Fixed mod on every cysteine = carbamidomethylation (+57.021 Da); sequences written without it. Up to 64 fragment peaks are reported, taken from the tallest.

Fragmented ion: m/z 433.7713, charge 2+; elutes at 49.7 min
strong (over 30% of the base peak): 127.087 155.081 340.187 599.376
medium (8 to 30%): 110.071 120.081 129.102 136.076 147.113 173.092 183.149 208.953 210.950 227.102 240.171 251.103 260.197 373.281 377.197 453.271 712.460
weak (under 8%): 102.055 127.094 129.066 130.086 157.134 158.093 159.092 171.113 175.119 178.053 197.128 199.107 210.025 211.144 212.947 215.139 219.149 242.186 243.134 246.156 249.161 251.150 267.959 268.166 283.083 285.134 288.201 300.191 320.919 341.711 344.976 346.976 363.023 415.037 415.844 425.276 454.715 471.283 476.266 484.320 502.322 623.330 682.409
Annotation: 147.113 [y1], 260.197 [y2], 373.281 [y3], 502.322 [y4], 599.376 [y5], 300.191 [y5++], 712.460 [y6], 155.081 [b2], 268.166 [b3], 129.102 [y1-H2O], 130.086 [y1-NH3], 242.186 [y2-H2O], 127.087 [a2], 240.171 [a3], 183.149 [int. PI-CO], 199.107 [int. PE-CO], 211.144 [int. PI], 215.139 [int. EI-CO], 227.102 [int. PE], 243.134 [int. EI], 340.187 [int. IPE], 453.271 [int. IPEI], 102.055 [immonium E]
Candidate peptides: {"GPIPEILK": 0.99}
Mods: none
Formula: C41H71N9O11
Monoisotopic mass: 865.5273 Da
Cleavages seen: 6 of 7
Neutral mass: 865.528 Da
Termini: one end was not made by the enzyme

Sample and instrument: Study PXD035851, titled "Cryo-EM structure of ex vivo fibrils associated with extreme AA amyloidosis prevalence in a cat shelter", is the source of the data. The specimen is from Felis catus. The sample: strain: domestic short hair; material: kidney; health: AA amyloidosis with renal failure; setting: animal shelter. The protein sample was treated with trypsin for digestion. Fragmentation: HCD; instrument: Q Exactive.